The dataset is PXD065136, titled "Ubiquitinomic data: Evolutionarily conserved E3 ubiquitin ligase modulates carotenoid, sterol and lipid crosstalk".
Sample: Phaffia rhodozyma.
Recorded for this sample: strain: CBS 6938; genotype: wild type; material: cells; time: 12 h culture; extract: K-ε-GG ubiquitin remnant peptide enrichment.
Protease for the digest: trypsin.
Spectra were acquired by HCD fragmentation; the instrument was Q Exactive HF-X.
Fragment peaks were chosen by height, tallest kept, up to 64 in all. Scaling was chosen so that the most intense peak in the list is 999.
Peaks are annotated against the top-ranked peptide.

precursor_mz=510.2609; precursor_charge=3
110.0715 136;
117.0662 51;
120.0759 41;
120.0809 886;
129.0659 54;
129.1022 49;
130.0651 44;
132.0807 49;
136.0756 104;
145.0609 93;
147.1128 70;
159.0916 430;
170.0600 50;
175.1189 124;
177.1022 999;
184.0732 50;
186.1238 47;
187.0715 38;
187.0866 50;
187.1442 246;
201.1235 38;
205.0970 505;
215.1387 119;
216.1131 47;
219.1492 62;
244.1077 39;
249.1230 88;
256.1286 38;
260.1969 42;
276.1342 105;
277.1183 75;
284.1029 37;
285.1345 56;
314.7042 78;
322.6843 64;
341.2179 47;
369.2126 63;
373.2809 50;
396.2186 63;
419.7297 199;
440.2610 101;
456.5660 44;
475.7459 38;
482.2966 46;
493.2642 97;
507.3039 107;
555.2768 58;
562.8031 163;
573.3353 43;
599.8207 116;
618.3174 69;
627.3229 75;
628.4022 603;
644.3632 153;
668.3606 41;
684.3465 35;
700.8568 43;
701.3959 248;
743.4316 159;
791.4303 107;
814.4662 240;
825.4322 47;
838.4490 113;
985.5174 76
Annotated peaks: 175.1189 y1 +R, 573.3353 y5, 701.3959 y7 +GA, 838.4490 y8 +H, 419.7297 y8^2+, 985.5174 y9 +F, 493.2642 y9^2+, 599.8207 y11^2+ +NV, 145.0609 b2 +SG, 684.3465 y12-NH3^2+, 117.0662 a2, 110.0715 H immonium, 120.0809 F immonium, 159.0916 W immonium
Potential peptides:
  SGWNVFHGAGEVIR: 0.98
Calculated monoisotopic mass: 1527.7583 Da
Protein match: Uncharacterized protein (A0A0F7SKN7)
Residues: 29-42
Organism: Phaffia rhodozyma
Residues whose order the peaks leave open: S1-G2, N4-V5, G8-A9, G10-I13
Likely also present: GFADPSALLK/2 at m/z 509.78, with 147.1128 y1, 205.0970 b2, 260.1969 y2, 276.1342 b3, 373.2809 y3, 628.4022 y6, 743.4316 y7, 814.4662 y8